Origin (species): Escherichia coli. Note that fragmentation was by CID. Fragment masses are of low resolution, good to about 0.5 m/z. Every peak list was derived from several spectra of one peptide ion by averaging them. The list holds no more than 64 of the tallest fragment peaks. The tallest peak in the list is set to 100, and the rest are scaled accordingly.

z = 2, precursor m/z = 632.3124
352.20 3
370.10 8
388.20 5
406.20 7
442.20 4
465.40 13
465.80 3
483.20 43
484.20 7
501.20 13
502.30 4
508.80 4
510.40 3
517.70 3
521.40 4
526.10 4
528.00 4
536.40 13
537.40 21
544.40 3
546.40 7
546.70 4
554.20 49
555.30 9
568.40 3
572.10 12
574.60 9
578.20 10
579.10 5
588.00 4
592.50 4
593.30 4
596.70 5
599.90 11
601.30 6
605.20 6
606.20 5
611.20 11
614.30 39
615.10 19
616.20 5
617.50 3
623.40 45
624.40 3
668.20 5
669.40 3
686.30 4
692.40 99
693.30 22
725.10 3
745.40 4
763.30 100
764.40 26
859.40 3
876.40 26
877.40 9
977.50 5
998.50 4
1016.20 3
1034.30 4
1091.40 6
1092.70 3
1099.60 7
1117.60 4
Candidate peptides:
1. ATGGTIAGGGDSATK [near certain, 99%]
Modifications: none
Cleavages seen: 10 of 14
Source protein: L-asparaginase 2 (ansB, P00805)
Organism: Escherichia coli
Matched peaks: 406.20 y4 | 578.20 y6 | 692.40 y8 | 763.30 y9 | 876.40 y10 | 977.50 y11 | 517.70 y12^2 | 1091.40 y13 | 596.70 y14^2 | 501.20 b6 | 686.30 b9 | 1117.60 b14 | 859.40 y10-17 | 537.40 y13-18^2 | 370.10 b5-18 | 483.20 b6-18 | 554.20 b7-18 | 611.20 b8-18 | 668.20 b9-18 | 998.50 b13-18 | 601.30 a8 | 623.40 precursor-18^2 | 502.30 b6+i | 555.30 b7-18+i | 693.30 y8+i | 764.40 y9+i | 877.40 y10+i